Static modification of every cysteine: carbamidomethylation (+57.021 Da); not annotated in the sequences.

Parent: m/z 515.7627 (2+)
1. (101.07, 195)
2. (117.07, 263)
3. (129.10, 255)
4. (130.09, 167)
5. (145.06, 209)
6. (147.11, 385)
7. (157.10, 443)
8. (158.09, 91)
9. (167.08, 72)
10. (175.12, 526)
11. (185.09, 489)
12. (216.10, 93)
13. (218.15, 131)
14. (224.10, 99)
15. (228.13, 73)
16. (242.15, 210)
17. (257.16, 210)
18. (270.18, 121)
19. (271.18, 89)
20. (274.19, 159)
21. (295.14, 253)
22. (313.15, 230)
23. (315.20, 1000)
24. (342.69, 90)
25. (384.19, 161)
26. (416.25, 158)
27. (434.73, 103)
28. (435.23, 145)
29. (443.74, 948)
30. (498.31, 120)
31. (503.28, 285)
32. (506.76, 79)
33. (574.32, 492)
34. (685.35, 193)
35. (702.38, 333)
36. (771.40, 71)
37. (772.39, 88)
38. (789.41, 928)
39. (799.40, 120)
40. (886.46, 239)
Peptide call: GSPSQASTPAK
Confidence: very high, 99%
Modified residues: none | Molecular formula: C42H71N13O17 | Calculated monoisotopic mass: 1029.5091 Da | Mass error: +1.7 ppm | Intensity explained: 82% | Backbone bonds with an ion: 9 of 10 | From protein: Nuclear gene (Q39605) | Protein positions: 25-35 | Organism: Chlamydomonas reinhardtii | Observed mass: 1029.511 Da | Stretches of unproven order: G1-S2
Annotation:
y1: 147.11
y2: 218.15
y3: 315.20
y4: 416.25
y5: 503.28
y6: 574.32
y7: 702.38
y8: 789.41
y9: 886.46
y9++: 443.74
b2: 145.06
y1-H2O: 129.10
y1-NH3: 130.09
y7-NH3: 685.35
y7-H2O++: 342.69
y8-H2O: 771.40
y9-H2O++: 434.73
y9-NH3++: 435.23
b3-H2O: 224.10
a2: 117.07
int. SP-CO: 157.10
int. SP-H2O: 167.08
int. SP: 185.09
int. SQ: 216.10
int. PSQ-H2O: 295.14
int. PSQ: 313.15
int. PSQA: 384.19
Imm-Q: 101.07

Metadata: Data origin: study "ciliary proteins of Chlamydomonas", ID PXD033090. Sample species: Chlamydomonas reinhardtii. Peptides were generated by digestion with trypsin. MS instrument: Q Exactive HF | fragmentation: HCD.